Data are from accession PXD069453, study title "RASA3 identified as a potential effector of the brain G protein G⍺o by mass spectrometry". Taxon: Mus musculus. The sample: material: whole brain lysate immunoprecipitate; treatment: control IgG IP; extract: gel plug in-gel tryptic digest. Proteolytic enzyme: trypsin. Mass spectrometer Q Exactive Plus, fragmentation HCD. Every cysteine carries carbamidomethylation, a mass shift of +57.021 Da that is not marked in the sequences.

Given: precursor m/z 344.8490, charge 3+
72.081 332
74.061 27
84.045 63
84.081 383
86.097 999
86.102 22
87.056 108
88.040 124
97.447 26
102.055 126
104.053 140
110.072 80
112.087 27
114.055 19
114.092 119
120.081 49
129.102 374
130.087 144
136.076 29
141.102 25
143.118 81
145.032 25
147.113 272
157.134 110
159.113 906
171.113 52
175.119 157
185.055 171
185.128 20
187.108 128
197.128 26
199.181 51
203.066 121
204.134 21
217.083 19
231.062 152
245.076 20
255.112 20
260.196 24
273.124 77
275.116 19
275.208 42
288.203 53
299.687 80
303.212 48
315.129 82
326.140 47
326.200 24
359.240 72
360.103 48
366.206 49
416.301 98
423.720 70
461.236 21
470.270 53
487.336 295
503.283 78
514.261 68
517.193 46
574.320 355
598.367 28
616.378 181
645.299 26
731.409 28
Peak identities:
147.11 → y1
74.06 → y1(2+)
303.21 → y2
416.30 → y3
487.34 → y4
616.38 → y5
731.41 → y6
366.21 → y6(2+)
423.72 → y7(2+)
187.11 → b2
129.10 → y1-H2O
130.09 → y1-NH3
598.37 → y5-H2O
299.69 → y5-H2O(2+)
159.11 → a2
157.13 → internal AL-CO
185.13 → internal AL
203.07 → internal DD-CO
217.08 → internal DE-CO
231.06 → internal DD
245.08 → internal DE
360.10 → internal DDE
470.27 → internal EALR
72.08 → immonium V
84.05 → immonium E-H2O
84.08 → immonium K-NH3
86.10 → immonium L/I
88.04 → immonium D
102.06 → immonium E
112.09 → immonium R-NH3
Leading candidate: SVDDEALRK (very strong)
Elemental formula: C42H73N13O17
Error: +0.4 ppm
Bonds covered: 7 of 8
From protein: Myotubularin-related protein 9 (Mtmr9, Q9Z2D0)
Organism: Mus musculus
Observed mass: 1031.525 Da
Order not shown by the fragments: S1-V2